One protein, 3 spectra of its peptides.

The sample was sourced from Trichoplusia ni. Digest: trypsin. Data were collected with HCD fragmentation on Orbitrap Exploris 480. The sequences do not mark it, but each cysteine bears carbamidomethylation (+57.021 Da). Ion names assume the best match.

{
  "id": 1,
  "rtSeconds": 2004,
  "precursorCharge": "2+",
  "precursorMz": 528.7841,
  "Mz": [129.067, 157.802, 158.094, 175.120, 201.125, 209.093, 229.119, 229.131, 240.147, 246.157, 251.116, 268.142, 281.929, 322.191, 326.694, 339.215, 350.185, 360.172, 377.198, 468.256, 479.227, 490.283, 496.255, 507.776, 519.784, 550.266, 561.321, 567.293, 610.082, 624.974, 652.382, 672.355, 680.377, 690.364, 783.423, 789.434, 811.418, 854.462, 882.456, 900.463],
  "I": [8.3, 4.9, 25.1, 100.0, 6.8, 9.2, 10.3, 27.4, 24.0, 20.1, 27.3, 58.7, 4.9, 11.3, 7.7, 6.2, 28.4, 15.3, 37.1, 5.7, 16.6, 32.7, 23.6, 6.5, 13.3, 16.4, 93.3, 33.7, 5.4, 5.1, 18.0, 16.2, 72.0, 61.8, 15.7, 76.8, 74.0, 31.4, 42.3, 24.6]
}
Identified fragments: y1-NH3 at 158.09, y1 at 175.12, internal VE-CO at 201.13, internal VE at 229.12, y2-NH3 at 229.13, a2 at 240.15, y2 at 246.16, b2-NH3 at 251.12, b2 at 268.14, a3 at 339.22, b3-NH3 at 350.19, y3-NH3 at 360.17, y3 at 377.20, a4 at 468.26, b4-NH3 at 479.23, y4 at 490.28, b4 at 496.26, p-H2O(2+) at 519.78, b5-NH3 at 550.27, y5 at 561.32, b5 at 567.29, a6 at 652.38, y6-H2O at 672.36, b6 at 680.38, y6 at 690.36, a7 at 783.42, y7 at 789.43, b7 at 811.42, a8 at 854.46, b8 at 882.46
Peptide: [Gln->pyro-Glu]-QRVEAIMAR [secure]

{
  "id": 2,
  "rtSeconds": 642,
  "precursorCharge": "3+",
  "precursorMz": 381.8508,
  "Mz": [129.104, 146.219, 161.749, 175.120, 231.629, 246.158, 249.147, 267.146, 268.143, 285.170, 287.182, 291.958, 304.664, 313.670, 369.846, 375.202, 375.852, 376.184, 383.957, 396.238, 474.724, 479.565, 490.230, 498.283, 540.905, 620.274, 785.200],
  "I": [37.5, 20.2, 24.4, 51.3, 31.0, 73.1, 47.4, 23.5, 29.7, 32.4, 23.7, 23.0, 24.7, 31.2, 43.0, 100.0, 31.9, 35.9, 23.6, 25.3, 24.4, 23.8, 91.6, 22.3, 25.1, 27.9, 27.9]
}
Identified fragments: y1 at 175.12, y2 at 246.16, b2 at 268.14, y3 at 375.20, p-H2O(3+) at 375.85, p-H2O(3+) iso1 at 376.18, b3 at 396.24, y4 at 490.23
Peptide: [Gln->pyro-Glu]-QRKEEDEAR [secure]

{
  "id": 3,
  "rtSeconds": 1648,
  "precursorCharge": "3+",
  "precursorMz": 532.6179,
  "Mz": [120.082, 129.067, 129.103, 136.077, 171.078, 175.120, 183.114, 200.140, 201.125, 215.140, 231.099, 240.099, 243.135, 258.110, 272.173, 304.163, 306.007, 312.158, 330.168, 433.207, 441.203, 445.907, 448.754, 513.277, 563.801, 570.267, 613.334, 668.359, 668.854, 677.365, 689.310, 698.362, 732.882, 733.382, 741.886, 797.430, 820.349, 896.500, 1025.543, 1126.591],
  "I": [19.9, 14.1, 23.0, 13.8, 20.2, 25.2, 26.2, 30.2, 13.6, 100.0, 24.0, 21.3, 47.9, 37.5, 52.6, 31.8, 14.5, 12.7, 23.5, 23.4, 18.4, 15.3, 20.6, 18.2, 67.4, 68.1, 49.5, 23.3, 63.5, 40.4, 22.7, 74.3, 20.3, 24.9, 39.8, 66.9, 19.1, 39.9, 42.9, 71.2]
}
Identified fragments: y1 at 175.12, internal VT-H2O at 183.11, internal VT at 201.13, a2 at 215.14, internal TE at 231.10, internal EQ-H2O at 240.10, b2 at 243.14, internal EQ at 258.11, y2 at 304.16, internal VTE-H2O at 312.16, internal VTE at 330.17, y3 at 433.21, y7(2+) at 448.75, y8(2+) at 513.28, y9(2+) at 563.80, y4 at 570.27, y10(2+) at 613.33, y11-H2O(2+) at 668.36, y11-NH3(2+) at 668.85, y11(2+) at 677.37, y5 at 698.36, y12-H2O(2+) at 732.88, y12-H2O(2+) iso1 at 733.38, y12(2+) at 741.89, y6 at 797.43, y7 at 896.50, y8 at 1025.54, y9 at 1126.59
Peptide: IEQVTEVVKHEER [secure]

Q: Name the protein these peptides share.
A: Uncharacterized abhydrolase domain-containing protein DDB_G0269086-like (LOC113499605, A0A7E5W617).

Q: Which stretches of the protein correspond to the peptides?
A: IEQVTEVVKHEER (453-465), QRKEEDEAR (551-559), QRVEAIMAR (635-643).

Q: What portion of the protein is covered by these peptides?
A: 4% of the protein: 31 of 836 residues.